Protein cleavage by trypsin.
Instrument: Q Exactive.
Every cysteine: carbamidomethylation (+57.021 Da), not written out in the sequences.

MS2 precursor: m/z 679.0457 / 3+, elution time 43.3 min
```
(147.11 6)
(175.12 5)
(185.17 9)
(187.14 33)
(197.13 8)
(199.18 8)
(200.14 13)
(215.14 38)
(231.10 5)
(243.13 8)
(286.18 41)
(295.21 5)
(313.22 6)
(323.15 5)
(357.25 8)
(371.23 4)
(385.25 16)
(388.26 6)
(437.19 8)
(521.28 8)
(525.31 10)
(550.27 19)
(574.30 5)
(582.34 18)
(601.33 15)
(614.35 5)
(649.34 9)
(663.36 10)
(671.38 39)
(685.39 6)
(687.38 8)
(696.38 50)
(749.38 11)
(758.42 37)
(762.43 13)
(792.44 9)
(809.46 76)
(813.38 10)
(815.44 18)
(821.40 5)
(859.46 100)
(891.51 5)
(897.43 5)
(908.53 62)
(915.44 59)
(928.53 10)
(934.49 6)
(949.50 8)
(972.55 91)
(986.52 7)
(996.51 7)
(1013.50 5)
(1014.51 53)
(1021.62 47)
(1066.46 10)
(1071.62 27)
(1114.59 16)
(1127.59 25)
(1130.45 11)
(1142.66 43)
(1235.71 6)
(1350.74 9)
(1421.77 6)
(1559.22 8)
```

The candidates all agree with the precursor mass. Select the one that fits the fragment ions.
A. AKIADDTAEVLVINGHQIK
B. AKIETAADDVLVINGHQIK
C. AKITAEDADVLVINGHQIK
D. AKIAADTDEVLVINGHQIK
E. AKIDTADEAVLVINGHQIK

(B)

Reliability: confident, 99%
Matched peaks: 147.11 = y1 +K, 388.26 = y3 +QI, 525.31 = y4 +H, 582.34 = y5 +G, 696.38 = y6 +N, 809.46 = y7 +I, 908.53 = y8 +V, 1021.62 = y9 +L, 1235.71 = y11 +DV, 1350.74 = y12 +D, 1421.77 = y13 +A, 200.14 = b2 +AK, 313.22 = b3 +I, 614.35 = b6 +ETA, 685.39 = b7 +A, 915.44 = b9 +DD, 1014.51 = b10 +V, 1127.59 = b11 +L, 371.23 = y3-NH3, 792.44 = y7-NH3, 891.51 = y8-NH3, 295.21 = b3-H2O, 897.43 = b9-H2O, 996.51 = b10-H2O, 986.52 = a10, 215.14 = int(IE-CO), 231.10 = int(ET), 243.13 = int(IE), 323.15 = int(GHQ), 437.19 = int(NGHQ)